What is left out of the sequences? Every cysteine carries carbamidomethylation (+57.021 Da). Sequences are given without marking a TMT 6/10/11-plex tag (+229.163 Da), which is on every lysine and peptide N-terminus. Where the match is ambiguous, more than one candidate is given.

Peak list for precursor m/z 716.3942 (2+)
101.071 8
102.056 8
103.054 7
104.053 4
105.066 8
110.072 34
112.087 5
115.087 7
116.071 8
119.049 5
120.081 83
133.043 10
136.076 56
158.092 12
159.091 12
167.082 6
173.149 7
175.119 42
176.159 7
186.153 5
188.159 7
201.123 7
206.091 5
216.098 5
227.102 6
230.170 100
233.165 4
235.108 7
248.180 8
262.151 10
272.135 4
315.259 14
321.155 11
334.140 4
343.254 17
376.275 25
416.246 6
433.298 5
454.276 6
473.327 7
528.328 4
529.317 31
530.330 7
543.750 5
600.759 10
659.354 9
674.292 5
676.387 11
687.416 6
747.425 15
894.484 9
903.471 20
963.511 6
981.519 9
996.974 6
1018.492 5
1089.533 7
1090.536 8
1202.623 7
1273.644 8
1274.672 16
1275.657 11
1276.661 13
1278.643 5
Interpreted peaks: 175.119 [y1]; 903.471 [y7]; 1018.492 [y8]; 1089.533 [y9]; 343.254 [b1]; 529.317 [b3]; 676.387 [b4]; 747.425 [b5]; 894.484 [b6]; 981.519 [b7]; 158.092 [y1-17]; 321.155 [y2-17]; 963.511 [b7-18]; 315.259 [a1]; 201.123 [internal SL]; 235.108 [internal FS]; 334.140 [internal ADF]; 112.087 [imm. R-17]; 120.081 [imm. F]; 136.076 [imm. Y]; 230.170 [tag ion]; 1090.536 [y9+i]
Top hit: LADFAFSLYR (0.99)
Mods: only the fixed ones | Formula: C66[13C]4H103N14[15N]O17 | Theoretical neutral mass: 1430.7761 Da | Error: -1.6 ppm | Share of listed intensity explained: 58% | Backbone bonds with an ion: 8 of 9 | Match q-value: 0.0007 | Peptide ends: one end was not made by the enzyme | Residues whose order the peaks leave open: L8-Y9

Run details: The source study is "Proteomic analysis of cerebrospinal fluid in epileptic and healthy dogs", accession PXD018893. Source organism: Canis lupus familiaris. CSF proteins (35 µg) reduced, alkylated, acetone-precipitated, trypsin-digested, TMT sixplex labelled with pooled internal standard; nanoLC on 50 cm PepMap C18, 120 min gradient, Q Exactive Plus positive mode DDA Top8 with HCD. Sample details: material: cerebrospinal fluid. Protease used: trypsin. Measurements were performed with Q Exactive Plus as the instrument.